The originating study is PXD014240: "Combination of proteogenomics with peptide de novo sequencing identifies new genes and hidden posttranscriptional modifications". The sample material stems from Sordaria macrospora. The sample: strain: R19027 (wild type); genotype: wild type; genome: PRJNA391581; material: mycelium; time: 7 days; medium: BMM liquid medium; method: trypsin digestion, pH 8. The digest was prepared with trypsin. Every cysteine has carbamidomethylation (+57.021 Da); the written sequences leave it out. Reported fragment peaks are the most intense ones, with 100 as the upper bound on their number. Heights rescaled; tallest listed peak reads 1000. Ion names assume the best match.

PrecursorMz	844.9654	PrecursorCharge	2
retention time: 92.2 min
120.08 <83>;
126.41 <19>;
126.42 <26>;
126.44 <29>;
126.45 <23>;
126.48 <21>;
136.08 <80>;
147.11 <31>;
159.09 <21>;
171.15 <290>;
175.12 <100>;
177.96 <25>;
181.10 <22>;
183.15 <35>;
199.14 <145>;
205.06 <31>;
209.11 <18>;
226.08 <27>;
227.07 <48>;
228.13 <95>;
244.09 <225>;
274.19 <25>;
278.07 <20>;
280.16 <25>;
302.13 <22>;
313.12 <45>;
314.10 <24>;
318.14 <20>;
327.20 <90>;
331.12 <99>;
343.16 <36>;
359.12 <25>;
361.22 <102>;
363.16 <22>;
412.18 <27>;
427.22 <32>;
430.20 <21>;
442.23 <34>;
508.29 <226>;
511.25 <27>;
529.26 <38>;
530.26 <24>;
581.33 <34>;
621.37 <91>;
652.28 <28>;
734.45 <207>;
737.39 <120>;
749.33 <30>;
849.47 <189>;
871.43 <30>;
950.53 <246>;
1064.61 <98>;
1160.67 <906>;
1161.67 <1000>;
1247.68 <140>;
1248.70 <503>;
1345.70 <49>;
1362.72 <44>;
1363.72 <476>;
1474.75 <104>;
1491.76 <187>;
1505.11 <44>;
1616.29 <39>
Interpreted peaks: y1 175.12 | y2 274.19 | y3 361.22 | y4 508.29 | y5 621.37 | y6 734.45 | y7 849.47 | y8 950.53 | y10 1160.67 | y11 1247.68 | y12 1362.72 | b2 199.14 | b3 327.20 | b4 442.23 | b5 529.26 | y12-NH3 1345.70 | y13-NH3 2+ 737.39 | b5-H2O 511.25 | a2 171.15 | internal VQ 228.13 | internal QD 244.09 | internal QDS 331.12 | internal VQD 343.16 | internal PLTD 427.22 | imm F 120.08 | y10 isotope 1161.67
Match: VVQDSPLTDLIFSVR
Probability: 0.99
Not ruled out: -
PTMs: none
Theoretical neutral mass: 1687.9145 Da
Share of listed intensity explained: 67%
Protein match: Fumarylacetoacetase-like C-terminal domain-containing protein (SMACR_01852, A0A8S9A0D3)
Measured neutral mass: 1687.916 Da
Residues whose order the peaks leave open: P6-L7